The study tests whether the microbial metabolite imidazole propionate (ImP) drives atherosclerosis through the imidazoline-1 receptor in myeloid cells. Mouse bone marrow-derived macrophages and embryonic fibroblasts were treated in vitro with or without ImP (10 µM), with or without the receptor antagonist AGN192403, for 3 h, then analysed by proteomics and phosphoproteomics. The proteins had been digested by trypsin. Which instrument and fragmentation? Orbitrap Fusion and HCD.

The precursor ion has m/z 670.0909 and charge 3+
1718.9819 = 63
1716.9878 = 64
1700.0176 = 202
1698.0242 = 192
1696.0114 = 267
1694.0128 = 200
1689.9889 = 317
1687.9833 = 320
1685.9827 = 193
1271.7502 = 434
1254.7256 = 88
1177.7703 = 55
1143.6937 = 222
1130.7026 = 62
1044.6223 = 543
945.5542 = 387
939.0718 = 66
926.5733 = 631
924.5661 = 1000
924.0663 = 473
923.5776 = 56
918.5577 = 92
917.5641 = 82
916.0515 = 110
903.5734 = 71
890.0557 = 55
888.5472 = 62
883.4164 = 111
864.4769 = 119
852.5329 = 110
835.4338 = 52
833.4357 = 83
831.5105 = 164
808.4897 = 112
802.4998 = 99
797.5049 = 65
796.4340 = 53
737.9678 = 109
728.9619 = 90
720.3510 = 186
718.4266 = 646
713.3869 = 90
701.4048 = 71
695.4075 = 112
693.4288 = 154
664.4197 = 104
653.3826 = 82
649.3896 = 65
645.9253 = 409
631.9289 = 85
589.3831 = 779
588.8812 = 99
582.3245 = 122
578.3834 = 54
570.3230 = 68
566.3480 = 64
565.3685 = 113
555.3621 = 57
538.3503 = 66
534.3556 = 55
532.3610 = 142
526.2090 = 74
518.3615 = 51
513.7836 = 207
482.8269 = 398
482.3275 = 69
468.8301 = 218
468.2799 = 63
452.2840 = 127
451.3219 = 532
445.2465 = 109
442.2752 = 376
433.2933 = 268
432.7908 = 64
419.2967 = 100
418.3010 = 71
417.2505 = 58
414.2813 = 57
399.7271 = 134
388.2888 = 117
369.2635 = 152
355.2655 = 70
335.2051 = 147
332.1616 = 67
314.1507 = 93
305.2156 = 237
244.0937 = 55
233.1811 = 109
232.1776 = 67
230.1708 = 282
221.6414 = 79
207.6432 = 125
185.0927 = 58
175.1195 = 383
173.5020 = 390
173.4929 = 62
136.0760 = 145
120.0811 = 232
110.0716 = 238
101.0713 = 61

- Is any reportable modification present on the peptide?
  Yes, the peptide carries a TMTpro tag on the N-terminus and a TMTpro tag on K1.

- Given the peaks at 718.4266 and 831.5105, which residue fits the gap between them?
  Here the gap is 113.0839, a match for leucine or isoleucine (L/I) with its residue mass of 113.0841.

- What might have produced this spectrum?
  [+304.2071]-K[+304.2071]QVVNIPSFIVR, very high, 99%

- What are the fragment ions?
  175.1195 -> y1; 718.4266 -> y6; 831.5105 -> y7; 945.5542 -> y8; 1044.6223 -> y9; 1143.6937 -> y10; 1271.7502 -> y11; 369.2635 -> b1^2; 433.2933 -> b2^2; 482.8269 -> b3^2; 532.3610 -> b4^2; 589.3831 -> b5^2; 645.9253 -> b6^2; 737.9678 -> b8^2; 701.4048 -> y6-NH3; 1254.7256 -> y11-NH3; 728.9619 -> b8-H2O^2; 802.4998 -> b9-H2O^2; 664.4197 -> precursor-NH3^3; 314.1507 -> internal PSF-H2O; 332.1616 -> internal PSF; 445.2465 -> internal IPSF; 101.0713 -> imm. Q; 120.0811 -> imm. F; 305.2156 -> intact tag

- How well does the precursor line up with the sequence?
  The deviation from the calculated m/z of 670.0903 is +0.9 ppm.

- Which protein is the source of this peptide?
  Small ribosomal subunit protein uS4 (Rps9, Q6ZWN5), residues 139 to 150.

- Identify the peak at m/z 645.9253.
  The peak at m/z 645.9253 is b6^2: the first 6 residues (KQVVNI), charge 2+.